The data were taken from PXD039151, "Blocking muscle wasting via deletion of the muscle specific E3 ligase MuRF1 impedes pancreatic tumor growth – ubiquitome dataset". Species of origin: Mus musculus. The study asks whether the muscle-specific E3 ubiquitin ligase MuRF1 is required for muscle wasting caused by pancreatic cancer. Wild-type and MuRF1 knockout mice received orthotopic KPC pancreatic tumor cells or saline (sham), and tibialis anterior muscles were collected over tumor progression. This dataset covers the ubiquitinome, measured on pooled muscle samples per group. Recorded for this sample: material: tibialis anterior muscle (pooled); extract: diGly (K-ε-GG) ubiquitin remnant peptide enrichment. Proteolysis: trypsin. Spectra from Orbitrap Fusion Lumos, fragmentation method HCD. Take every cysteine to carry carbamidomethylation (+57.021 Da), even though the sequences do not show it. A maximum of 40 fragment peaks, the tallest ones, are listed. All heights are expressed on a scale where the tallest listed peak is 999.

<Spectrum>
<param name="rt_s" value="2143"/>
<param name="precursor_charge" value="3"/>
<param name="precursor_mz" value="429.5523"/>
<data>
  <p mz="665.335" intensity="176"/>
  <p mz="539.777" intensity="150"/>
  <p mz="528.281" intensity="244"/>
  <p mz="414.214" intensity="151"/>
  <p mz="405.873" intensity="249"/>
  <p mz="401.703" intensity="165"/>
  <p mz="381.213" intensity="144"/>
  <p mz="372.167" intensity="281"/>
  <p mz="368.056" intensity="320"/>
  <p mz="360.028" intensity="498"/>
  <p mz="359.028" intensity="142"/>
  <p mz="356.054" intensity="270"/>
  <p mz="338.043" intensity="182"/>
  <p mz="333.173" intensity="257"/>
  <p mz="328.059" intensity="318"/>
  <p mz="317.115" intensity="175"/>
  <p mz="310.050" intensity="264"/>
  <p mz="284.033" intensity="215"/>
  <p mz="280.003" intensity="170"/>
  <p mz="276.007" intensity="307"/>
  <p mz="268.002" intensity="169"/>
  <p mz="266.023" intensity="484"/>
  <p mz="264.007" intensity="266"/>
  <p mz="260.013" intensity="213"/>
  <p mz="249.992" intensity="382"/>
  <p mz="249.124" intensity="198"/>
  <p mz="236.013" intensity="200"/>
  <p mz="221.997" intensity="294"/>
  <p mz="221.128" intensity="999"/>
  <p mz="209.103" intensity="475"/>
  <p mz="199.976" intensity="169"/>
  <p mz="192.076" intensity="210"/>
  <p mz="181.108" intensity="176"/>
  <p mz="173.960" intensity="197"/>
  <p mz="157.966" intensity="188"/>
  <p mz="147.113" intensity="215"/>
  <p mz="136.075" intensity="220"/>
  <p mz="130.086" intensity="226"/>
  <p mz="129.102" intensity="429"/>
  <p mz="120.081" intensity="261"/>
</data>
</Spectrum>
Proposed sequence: AHYLHHFSFK
Reliability: 99%
Mods: none
Elemental formula: C63H83N17O13
Theoretical neutral mass: 1285.6356 Da
Precursor mass error: -0.4 ppm
Backbone bonds with an ion: 8 of 9
Protein match: GPI-linked NAD(P)(+)--arginine ADP-ribosyltransferase 1 (Art1, Q60935)
Residues: 139-148
Neutral mass: 1285.635 Da
Labelled peaks: 120.081 (F immonium), 129.102 (y1-H2O), 130.086 (y1-NH3), 136.075 (Y immonium), 147.113 (y1), 181.108 (a2), 209.103 (b2), 333.173 (y5^2), 372.167 (b3), 381.213 (y3), 401.703 (y6^2), 405.873 (y9^3), 414.214 (int HYL), 528.281 (y4), 539.777 (y8^2), 665.335 (y5)